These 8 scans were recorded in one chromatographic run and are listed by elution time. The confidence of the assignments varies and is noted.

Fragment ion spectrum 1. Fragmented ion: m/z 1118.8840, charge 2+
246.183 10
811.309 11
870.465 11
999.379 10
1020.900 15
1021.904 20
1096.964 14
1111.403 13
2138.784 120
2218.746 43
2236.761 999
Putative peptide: unassigned

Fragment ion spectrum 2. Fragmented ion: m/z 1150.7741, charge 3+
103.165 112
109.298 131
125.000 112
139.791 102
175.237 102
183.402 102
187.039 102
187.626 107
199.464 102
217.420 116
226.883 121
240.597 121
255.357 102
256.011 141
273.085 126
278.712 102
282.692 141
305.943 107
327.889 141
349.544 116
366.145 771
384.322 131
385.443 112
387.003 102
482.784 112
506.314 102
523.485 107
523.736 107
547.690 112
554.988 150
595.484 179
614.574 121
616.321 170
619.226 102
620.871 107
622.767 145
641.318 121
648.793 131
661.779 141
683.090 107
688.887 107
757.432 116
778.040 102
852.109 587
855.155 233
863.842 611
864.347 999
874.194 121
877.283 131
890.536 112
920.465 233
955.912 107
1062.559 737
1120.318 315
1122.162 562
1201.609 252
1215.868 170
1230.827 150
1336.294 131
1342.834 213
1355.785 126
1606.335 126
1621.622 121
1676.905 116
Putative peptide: no peptide assigned

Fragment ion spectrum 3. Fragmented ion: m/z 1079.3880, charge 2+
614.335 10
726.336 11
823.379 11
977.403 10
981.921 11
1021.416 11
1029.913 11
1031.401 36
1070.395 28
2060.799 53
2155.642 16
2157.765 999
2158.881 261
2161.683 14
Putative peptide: HIVS[Phospho]NDSSDS[Phospho]DDESHEPK (prob. 10%) / HIVSNDS[Phospho]SDS[Phospho]DDESHEPK (prob. 10%) / HIVSNDSS[Phospho]DS[Phospho]DDESHEPK (prob. 10%) / HIVS[Phospho]NDSS[Phospho]DSDDESHEPK (prob. 5%)
Fragment ions under the best match: y6 (726.336) | p-H2O^2 (1070.395) | p (2157.765)

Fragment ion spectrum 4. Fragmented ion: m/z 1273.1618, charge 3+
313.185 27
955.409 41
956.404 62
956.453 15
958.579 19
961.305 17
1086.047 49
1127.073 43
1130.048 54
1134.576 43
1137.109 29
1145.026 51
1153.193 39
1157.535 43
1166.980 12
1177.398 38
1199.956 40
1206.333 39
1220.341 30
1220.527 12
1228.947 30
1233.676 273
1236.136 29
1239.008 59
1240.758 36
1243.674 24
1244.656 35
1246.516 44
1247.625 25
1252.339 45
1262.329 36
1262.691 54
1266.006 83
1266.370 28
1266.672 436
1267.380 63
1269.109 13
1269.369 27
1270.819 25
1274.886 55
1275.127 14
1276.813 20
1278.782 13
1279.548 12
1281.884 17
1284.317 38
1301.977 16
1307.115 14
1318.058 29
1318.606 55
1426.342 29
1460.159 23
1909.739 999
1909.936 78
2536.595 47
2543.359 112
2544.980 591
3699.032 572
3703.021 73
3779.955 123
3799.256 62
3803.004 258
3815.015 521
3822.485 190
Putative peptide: no peptide assigned

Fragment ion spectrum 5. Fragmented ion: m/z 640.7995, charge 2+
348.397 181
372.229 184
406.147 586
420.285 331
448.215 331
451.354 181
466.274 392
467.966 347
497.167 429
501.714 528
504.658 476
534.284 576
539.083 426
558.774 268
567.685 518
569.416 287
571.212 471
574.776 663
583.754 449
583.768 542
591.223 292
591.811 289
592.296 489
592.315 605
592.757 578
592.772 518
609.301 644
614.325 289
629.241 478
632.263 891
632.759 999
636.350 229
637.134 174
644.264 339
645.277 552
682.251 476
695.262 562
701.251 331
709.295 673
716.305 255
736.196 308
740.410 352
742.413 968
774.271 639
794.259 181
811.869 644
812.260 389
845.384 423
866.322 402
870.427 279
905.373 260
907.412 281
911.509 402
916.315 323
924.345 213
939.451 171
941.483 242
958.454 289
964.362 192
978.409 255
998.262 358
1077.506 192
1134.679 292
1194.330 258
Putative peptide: none found

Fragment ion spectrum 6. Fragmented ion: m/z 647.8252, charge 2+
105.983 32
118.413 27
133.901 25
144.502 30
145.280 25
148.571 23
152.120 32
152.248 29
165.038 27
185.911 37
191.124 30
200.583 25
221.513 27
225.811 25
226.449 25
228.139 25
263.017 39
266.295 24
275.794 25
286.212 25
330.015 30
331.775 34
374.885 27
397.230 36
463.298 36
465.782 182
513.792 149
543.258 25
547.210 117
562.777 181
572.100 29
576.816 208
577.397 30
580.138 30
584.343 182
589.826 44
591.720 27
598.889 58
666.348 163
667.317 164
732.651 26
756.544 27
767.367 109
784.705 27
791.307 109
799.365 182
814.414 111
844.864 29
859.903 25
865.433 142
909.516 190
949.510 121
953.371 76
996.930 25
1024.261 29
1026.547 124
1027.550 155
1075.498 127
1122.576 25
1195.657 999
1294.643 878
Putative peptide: no peptide assigned

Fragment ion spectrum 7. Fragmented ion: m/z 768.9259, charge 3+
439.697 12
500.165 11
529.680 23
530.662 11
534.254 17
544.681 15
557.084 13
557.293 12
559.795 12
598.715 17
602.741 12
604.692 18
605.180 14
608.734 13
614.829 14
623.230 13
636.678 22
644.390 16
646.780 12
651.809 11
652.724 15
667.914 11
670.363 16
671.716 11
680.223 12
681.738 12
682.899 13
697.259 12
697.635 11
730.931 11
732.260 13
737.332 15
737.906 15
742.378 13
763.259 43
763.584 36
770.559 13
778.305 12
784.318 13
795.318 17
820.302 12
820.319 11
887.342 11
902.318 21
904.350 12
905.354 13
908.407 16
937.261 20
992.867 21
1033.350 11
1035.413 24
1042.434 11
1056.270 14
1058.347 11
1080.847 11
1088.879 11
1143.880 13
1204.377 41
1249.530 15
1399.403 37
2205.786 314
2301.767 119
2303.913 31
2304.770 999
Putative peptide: none found

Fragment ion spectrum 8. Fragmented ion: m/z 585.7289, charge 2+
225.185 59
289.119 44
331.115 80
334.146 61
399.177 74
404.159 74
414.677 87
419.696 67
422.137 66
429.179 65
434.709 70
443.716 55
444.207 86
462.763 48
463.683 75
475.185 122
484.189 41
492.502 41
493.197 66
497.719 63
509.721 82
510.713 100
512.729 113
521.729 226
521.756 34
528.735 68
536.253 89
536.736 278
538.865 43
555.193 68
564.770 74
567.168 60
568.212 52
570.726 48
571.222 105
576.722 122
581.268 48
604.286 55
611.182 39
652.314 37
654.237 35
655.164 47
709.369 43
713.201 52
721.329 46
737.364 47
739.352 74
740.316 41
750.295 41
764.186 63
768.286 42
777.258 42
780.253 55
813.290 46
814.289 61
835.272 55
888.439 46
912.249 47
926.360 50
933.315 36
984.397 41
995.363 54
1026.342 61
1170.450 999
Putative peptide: no peptide assigned

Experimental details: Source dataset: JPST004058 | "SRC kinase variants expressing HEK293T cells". Organism of origin: Homo sapiens. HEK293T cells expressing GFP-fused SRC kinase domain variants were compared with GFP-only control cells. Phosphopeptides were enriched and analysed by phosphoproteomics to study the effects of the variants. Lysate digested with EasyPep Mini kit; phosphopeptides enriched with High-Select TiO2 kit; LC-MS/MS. Conditions of this sample: strain: HEK293T; material: cell lysate; extract: TiO2 phosphopeptide enrichment. Digestion enzyme: trypsin.